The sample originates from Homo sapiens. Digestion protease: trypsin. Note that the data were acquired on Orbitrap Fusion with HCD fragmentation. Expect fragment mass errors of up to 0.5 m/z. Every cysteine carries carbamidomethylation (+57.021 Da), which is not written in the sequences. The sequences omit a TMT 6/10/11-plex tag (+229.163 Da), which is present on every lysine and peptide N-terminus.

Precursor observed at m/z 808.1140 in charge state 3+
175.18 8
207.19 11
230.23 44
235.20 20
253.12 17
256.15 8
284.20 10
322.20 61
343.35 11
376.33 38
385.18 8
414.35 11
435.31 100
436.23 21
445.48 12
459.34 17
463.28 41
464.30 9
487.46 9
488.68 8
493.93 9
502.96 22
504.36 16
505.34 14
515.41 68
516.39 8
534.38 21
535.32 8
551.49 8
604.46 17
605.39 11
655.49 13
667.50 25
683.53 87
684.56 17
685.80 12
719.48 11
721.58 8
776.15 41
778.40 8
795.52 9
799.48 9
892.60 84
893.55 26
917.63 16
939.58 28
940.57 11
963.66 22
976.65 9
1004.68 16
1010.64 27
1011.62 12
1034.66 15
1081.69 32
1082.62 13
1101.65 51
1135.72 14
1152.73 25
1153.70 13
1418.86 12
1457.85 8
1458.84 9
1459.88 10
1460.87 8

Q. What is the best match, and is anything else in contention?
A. IATPAPHSPWTAAPQYQK [0.99]

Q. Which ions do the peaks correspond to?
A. 343.35 b1, 376.33 y1, 414.35 b2, 459.34 b7(2+), 487.46 a3, 502.96 b8(2+), 504.36 y2, 515.41 b3, 516.39 b3 13C, 551.49 b9(2+), 604.46 y14(3+), 655.49 a5, 667.50 y3, 683.53 b5, 684.56 b5 13C, 721.58 b12-H2O(2+), 795.52 y4, 892.60 y5, 893.55 y5 13C, 917.63 b7, 963.66 y6, 976.65 a8, 1004.68 b8, 1034.66 y7, 1101.65 b9, 1135.72 y8, 1418.86 y10, 1459.88 b12, 1460.87 b12 13C

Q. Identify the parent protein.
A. N-acetylglucosamine-6-sulfatase (GNS, P15586), residues 229 to 246.

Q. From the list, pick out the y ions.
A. y1, y2, y3, y4, y5, y6, y7, y8, y10 and y14.

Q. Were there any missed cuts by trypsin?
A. None.

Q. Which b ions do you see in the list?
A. b1, b2, b3, b5, b7, b8, b9 and b12.